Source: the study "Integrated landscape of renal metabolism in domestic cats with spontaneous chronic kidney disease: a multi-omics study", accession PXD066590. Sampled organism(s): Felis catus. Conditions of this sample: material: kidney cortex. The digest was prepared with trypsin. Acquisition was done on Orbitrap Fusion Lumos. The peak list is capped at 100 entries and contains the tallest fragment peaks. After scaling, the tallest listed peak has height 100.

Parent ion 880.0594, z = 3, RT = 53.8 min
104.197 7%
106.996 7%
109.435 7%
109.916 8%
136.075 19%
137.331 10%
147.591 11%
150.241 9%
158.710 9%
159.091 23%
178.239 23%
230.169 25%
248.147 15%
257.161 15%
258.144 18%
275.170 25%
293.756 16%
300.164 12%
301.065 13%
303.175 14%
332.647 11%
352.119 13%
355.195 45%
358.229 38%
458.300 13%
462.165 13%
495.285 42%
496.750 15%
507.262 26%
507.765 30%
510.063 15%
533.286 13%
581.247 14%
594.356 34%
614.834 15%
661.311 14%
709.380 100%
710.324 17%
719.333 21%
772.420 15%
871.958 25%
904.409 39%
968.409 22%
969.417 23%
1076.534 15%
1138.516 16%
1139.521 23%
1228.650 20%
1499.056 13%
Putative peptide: [TMT6plex]-QHVDPEGTGGNDAYC[Carbamidomethyl]NLMM[Oxidation]QR
Confidence: 50%
Alternatives: [TMT6plex]-QHVDPEGTGGNDAYC[Carbamidomethyl]NLM[Oxidation]MQR (prob. 40%)
Species: Felis catus
Peak labels for the first candidate: 303.18 = y2 +QR | 581.25 = y4 +MM[Oxidation] | 968.41 = y7 +C[Carbamidomethyl]NL | 358.23 = b1 +[TMT6plex]-Q | 495.29 = b2 +H | 248.15 = b2²⁺ | 594.36 = b3 +V | 709.38 = b4 +D | 355.20 = b4²⁺ | 496.75 = b7²⁺ +PEG | 661.31 = b11²⁺ | 904.41 = y7-CH4SO | 1138.52 = y9-CH4SO | 710.32 = b12-NH3²⁺ | 136.08 = Imm-Y | 230.17 = cleaved tag | 969.42 = y7 isotope